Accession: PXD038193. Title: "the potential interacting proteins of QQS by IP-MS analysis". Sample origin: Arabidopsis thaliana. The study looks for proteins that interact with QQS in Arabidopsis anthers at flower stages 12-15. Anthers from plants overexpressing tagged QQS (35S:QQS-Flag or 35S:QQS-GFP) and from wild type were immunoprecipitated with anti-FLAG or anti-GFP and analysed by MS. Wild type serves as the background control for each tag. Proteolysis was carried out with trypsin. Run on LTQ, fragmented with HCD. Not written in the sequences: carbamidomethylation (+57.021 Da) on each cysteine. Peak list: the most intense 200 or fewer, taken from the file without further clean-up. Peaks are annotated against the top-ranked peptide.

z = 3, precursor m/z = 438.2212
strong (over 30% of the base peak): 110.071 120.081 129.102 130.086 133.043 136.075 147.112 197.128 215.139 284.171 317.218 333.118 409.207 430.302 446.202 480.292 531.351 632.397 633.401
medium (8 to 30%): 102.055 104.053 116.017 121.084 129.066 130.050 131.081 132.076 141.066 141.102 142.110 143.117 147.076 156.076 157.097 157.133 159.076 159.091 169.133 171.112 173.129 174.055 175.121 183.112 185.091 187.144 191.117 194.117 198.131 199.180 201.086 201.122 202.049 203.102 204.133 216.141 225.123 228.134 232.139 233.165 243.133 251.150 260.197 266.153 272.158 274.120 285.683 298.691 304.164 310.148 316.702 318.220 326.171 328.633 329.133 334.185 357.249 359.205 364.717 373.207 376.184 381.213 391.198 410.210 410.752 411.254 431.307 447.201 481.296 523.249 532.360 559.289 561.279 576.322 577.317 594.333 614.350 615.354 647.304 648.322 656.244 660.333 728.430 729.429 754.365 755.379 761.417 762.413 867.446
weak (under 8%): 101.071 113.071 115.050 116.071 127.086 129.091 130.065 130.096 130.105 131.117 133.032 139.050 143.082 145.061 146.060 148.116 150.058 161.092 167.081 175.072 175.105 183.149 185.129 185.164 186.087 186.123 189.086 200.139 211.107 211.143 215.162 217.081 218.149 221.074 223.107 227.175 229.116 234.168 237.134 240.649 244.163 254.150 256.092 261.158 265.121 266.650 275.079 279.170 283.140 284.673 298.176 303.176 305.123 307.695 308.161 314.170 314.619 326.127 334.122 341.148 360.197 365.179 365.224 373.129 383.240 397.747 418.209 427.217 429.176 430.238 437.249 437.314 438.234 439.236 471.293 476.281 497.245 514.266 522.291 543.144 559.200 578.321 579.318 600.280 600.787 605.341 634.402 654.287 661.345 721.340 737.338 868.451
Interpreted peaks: {"129.102": "y_1-H2O", "147.112": "y_1", "130.086": "y_1-NH3", "480.292": "y_4", "110.071": "immonium H", "284.171": "y_2", "446.202": "b_3", "133.043": "immonium C(cam)", "754.365": "y_6", "232.139": "y_4-NH3^2", "228.134": "b_2", "867.446": "y_7", "481.296": "y_4 iso1", "594.333": "y_5", "447.201": "b_3 iso1", "159.091": "immonium W", "559.289": "b_4", "429.176": "b_3-NH3", "868.451": "y_7 iso1", "200.139": "a_2", "211.107": "b_2-NH3", "240.649": "y_4^2", "148.116": "y_1 iso1", "383.240": "y_3", "418.209": "a_3", "600.280": "y_9^2", "737.338": "y_6-NH3", "600.787": "y_9^2 iso1"}
Putative peptide: INW[Dioxidation]ICNPVHK - 90%
Mods: dioxidation on W3
Formula: C58H89N17O16S
Calculated mass: 1311.6394 Da
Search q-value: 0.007
Observed mass: 1311.642 Da